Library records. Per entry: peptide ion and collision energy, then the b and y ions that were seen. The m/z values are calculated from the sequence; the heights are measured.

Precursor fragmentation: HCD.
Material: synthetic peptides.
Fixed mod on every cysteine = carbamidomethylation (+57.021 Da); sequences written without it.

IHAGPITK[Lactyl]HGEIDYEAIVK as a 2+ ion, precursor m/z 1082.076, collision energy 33
147.113 [304] y1
246.181 [310] y2
251.150 [1000] b2
322.187 [486] b3
359.265 [94] y3
379.209 [144] b4
430.302 [206] y4
607.320 [208] b11++
663.862 [153] b12++
721.375 [666] b13++
722.408 [161] y6
802.907 [280] b14++
837.435 [56] y7
867.428 [899] b15++
890.509 [129] b8
902.947 [941] b16++
921.486 [131] y16++
957.004 [297] y17++
959.489 [102] b17++
1025.534 [188] y18++
1027.568 [197] b9
1136.583 [149] y10
1213.632 [149] b11
1273.642 [297] y11
1326.716 [130] b12
1441.743 [163] b13
1473.758 [104] y12
1574.806 [154] y13
1733.849 [91] b15
1804.886 [118] b16
1841.964 [104] y16
1913.001 [84] y17

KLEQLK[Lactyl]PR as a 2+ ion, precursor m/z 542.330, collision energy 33
175.119 [58] y1
242.186 [86] b2
272.172 [188] y2
357.219 [4] y5++
371.229 [57] b3
421.740 [4] y6++
472.288 [177] y3
478.282 [8] y7++
499.287 [12] b4
585.372 [213] y4
612.372 [21] b5
713.430 [341] y5
812.488 [45] b6
842.473 [1000] y6
955.557 [753] y7

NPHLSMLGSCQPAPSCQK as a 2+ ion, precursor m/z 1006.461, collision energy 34
147.113 [43] y1
349.162 [188] b3
435.202 [120] y3
469.232 [104] b9++
619.287 [1000] y5
690.324 [56] y6
787.377 [611] y7
900.913 [137] y16++
1162.498 [73] y10
1219.519 [244] y11
1332.604 [112] y12
1463.644 [73] y13
1550.676 [277] y14
1663.760 [87] y15

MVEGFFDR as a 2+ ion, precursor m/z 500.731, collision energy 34
175.119 [332] y1
231.116 [171] b2
290.146 [56] y2
292.645 [10] y4++
360.159 [14] b3
435.211 [13] y7++
437.214 [95] y3
584.283 [55] y4
641.304 [489] y5
770.347 [1000] y6
869.415 [261] y7

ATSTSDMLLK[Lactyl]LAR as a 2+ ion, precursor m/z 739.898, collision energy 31
173.092 [976] b2
175.119 [965] y1
246.156 [751] y2
359.240 [791] y3
361.172 [109] b4
393.266 [49] y6++
448.204 [73] b5
516.299 [24] y8++
559.356 [1000] y4
563.231 [72] b6
610.339 [34] y10++
617.323 [16] b11++
653.855 [8] y11++
672.440 [910] y5
694.271 [11] b7
704.379 [28] y12++
785.524 [728] y6
807.355 [6] b8
916.565 [492] y7
920.439 [2] b9
1031.592 [373] y8
1118.624 [484] y9
1120.555 [5] b10
1219.672 [124] y10
1233.640 [9] b11
1306.703 [63] y11

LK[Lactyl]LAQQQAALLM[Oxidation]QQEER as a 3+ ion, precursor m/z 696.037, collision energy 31
175.119 [1000] y1
304.162 [359] y2
313.697 [263] b5++
314.207 [813] b2
345.164 [365] y5++
377.727 [374] b6++
418.682 [18] y6++
427.292 [281] b3
433.204 [249] y3
441.756 [962] b7++
475.224 [107] y7++
477.274 [592] b8++
498.329 [250] b4
512.793 [122] b9++
531.766 [59] y8++
561.263 [276] y4
567.285 [229] y9++
625.877 [9] b11++
626.387 [337] b5
689.321 [373] y5
730.862 [48] y12++
754.446 [281] b6
836.357 [675] y6
882.504 [46] b7
949.441 [726] y7
1024.579 [317] b9
1062.525 [344] y8
1133.562 [402] y9
1137.663 [58] b10
1204.599 [143] y10
1332.658 [12] y11

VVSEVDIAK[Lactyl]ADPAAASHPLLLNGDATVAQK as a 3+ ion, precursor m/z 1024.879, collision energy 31
147.113 [150] y1
199.144 [392] b2
223.142 [8] y4++
275.171 [110] y2
286.176 [120] b3
346.208 [268] y3
415.219 [521] b4
445.277 [94] y4
514.287 [171] b5
546.325 [74] y5
617.362 [299] y6
629.314 [266] b6
670.383 [86] y13++
684.356 [33] b13++
738.912 [91] y14++
742.398 [162] b7
755.393 [10] b15++
782.428 [36] y15++
789.410 [26] y8
813.435 [103] b8
817.947 [40] y16++
853.465 [43] y17++
867.439 [5] b17++
888.984 [17] y18++
903.453 [95] y9
937.510 [1000] y19++
995.024 [334] y20++
1013.551 [40] b9
1016.537 [270] y10
1030.542 [456] y21++
1084.589 [43] b10
1085.591 [36] b21++
1130.600 [651] y22++
1142.613 [8] b22++
1166.119 [759] y23++
1199.615 [18] b11
1222.661 [153] y24++
1242.705 [14] y12
1280.174 [292] y25++
1329.708 [83] y26++
1339.758 [364] y13
1394.230 [13] y27++
1437.746 [175] y28++
1438.742 [38] b14
1476.817 [66] y14
1563.849 [91] y15
1634.886 [42] y16
1705.923 [12] y17
1874.013 [10] y19
1944.007 [3] b19

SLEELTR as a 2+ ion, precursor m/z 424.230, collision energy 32
175.119 [167] y1
201.123 [369] b2
259.650 [2] y4++
276.167 [95] y2
330.166 [46] b3
380.714 [19] y6++
389.251 [134] y3
459.209 [7] b4
518.293 [278] y4
647.336 [1000] y5
673.340 [8] b6
760.420 [27] y6